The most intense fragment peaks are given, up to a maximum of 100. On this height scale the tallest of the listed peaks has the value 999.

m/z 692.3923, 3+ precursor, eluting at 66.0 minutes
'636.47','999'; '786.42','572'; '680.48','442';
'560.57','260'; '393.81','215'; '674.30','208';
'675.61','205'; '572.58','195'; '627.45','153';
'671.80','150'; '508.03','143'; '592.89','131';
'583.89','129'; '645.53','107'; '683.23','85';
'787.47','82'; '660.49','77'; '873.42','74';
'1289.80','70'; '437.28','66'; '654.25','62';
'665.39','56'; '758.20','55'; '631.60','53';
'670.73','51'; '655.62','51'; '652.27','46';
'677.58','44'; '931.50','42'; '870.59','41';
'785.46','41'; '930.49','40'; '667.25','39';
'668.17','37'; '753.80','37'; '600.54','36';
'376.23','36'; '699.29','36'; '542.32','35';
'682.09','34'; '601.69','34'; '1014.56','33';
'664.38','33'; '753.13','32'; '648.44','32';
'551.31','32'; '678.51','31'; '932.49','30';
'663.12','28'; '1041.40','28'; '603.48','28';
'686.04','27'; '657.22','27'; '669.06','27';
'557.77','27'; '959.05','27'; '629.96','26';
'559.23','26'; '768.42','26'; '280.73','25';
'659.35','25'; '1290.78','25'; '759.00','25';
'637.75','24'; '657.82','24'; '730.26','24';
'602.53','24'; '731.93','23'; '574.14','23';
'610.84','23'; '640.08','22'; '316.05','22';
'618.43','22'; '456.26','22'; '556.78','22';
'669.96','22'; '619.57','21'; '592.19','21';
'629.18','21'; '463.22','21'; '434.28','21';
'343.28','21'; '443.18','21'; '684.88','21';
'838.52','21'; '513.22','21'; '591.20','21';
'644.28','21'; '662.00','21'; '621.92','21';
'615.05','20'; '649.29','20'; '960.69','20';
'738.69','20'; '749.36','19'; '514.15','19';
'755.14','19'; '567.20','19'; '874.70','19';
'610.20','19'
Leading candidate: (tmt)-SVLK(ac)SVESTSPEPSK(tmt)
Confidence: very strong, 99%
Calculated mass: 2074.1563 Da; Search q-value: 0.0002; Protein match: Protein SON (SON, P18583); Position in protein: 274-288; Taxon: Homo sapiens; Observed mass: 2074.155 Da; Residues whose order the peaks leave open: S1-E7, S8-T9, S10-E12, P13-S14
Explained peaks: 376.23 y1 | 393.81 b5 2+ or y5 2+ | 508.03 b7 2+ | 560.57 y3 | 592.89 b9-H2O 2+ | 636.47 b10-H2O 2+ or y10-H2O 2+ | 645.53 y10 2+ or b10 2+ | 786.42 y5 or b5 | 873.42 y6 | 1014.56 b7

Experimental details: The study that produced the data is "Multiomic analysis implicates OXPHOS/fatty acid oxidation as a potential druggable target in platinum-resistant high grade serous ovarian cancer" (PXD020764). The analysed material came from Homo sapiens. Recorded for this sample: material: cells; health: high grade serous ovarian cancer; extract: acetyl-lysine peptide enrichment (acetylome); multiplexed conditions: cell line pairs (platinum-sensitive and resistant), carboplatin 8 h, 24 h or vehicle, plus bridge channel. Peptides were produced with trypsin as the protease. MS instrument: Orbitrap Fusion | fragmentation: CID. Expect fragment mass errors of up to 0.5 m/z.